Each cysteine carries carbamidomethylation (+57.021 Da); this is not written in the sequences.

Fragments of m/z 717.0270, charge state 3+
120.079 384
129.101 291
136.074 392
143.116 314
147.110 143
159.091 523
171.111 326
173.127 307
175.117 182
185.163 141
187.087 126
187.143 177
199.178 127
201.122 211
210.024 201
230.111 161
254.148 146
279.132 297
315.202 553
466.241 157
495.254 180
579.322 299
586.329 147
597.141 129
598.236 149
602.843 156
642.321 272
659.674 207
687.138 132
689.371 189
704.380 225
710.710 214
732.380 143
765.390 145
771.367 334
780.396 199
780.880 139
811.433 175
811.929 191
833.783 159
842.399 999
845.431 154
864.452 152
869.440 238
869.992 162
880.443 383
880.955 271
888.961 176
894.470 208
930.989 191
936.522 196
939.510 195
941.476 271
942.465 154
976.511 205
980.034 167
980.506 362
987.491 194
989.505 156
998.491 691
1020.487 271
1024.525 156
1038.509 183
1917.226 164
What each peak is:
842.399 → y7
998.491 → y9
159.091 → immonium W
120.079 → immonium F
880.443 → b8
771.367 → y6
579.322 → b6
129.101 → y1-H2O
642.321 → y5
941.476 → y8
1020.487 → b10-H2O
1038.509 → b10
495.254 → y4
466.241 → b5
942.465 → y17++
765.390 → b7
147.110 → y1
Peptide call: GAHTVLWN[Deamidated]GTLGVAEFSNFK, probability 0.98
Mods: deamidation on N8
Molecular formula: C99H145N25O29
Precursor mass error: -2.2 ppm
Intensity explained: 37%
Bond coverage: 13 of 19
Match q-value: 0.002
Measured neutral mass: 2148.059 Da

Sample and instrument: Protease used: trypsin. The instrument was LTQ Orbitrap Elite, and the fragmentation method was HCD.